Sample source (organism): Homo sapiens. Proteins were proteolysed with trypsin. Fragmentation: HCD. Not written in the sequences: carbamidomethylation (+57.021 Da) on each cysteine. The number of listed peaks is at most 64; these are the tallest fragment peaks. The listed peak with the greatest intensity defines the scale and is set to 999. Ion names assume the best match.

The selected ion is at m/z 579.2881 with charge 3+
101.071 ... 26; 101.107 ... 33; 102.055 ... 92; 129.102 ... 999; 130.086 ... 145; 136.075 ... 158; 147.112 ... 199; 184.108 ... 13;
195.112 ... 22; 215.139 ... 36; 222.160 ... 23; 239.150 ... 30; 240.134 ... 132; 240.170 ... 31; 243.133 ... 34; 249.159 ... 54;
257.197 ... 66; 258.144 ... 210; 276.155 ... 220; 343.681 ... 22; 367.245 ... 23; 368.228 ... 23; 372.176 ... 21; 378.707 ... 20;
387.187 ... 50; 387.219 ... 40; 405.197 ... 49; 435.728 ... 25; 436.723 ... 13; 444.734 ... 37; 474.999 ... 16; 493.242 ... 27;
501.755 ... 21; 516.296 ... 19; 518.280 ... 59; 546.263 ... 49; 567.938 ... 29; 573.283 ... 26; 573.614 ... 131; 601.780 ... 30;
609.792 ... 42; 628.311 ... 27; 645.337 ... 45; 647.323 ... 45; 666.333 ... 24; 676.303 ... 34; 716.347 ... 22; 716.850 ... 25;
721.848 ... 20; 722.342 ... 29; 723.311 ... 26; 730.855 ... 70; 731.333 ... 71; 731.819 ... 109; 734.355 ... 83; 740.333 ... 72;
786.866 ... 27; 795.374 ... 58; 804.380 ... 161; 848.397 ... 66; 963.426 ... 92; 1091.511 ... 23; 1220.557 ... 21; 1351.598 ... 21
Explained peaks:
101.07 → Imm-Q
101.11 → a(1)+
102.06 → Imm-E
129.10 → b(2)++
130.09 → y(1)-NH3+
147.11 → y(1)+
215.14 → int(EL-CO)
240.17 → b(2)-NH3+
243.13 → int(EL)
257.20 → b(2)+
258.14 → y(2)-H2O+
276.16 → y(2)+
367.25 → b(3)-H2O+
368.23 → b(3)-NH3+
372.18 → int(ELE)
378.71 → b(6)-NH3++
387.19 → y(3)-H2O+
387.22 → b(6)++
405.20 → y(3)+
435.73 → b(7)-H2O++
444.73 → b(7)++
493.24 → b(8)-NH3++
501.76 → b(8)++
516.30 → b(4)+
518.28 → y(4)+
546.26 → y(9)++
573.28 → prec-H2O+++
573.61 → prec-NH3+++
601.78 → y(10)-H2O++
609.79 → b(10)++
628.31 → b(5)-NH3+
645.34 → b(5)+
647.32 → y(5)+
666.33 → b(11)++
676.30 → y(11)++
716.35 → y(6)-H2O+
721.85 → b(12)-H2O++
722.34 → b(12)-NH3++
730.86 → b(12)++
731.33 → y(12)-H2O++
731.82 → y(12)-NH3++
734.36 → y(6)+
740.33 → y(12)++
786.87 → b(13)-NH3++
795.37 → b(13)++
804.38 → y(13)++
848.40 → y(7)+
963.43 → y(8)+
1091.51 → y(9)+
1220.56 → y(10)+
1351.60 → y(11)+
Likeliest peptide: KKQMEKDNSELEEK
Estimated confidence: high
Mods: none
Formula: C71H122N20O28S
Calculated monoisotopic mass: 1734.8458 Da
Matched intensity: 87%
Species: Homo sapiens
Precursor neutral mass: 1734.842 Da
Stretches of unproven order: none